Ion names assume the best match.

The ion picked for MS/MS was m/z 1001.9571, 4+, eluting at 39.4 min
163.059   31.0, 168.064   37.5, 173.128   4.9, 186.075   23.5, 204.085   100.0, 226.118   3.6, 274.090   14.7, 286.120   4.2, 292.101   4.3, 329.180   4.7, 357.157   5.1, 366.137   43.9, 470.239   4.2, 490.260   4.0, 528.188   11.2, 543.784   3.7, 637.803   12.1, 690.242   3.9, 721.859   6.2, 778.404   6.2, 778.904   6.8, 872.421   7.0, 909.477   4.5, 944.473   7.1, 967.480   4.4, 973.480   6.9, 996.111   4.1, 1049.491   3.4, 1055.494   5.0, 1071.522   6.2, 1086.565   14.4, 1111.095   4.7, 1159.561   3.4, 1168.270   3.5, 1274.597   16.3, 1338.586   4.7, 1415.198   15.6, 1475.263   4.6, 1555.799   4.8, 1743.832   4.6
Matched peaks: no assignments
Peptide matches: no confident match

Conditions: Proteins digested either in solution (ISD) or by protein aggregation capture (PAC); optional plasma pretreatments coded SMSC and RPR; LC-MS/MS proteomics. Digested with trypsin. The data were collected using HCD fragmentation.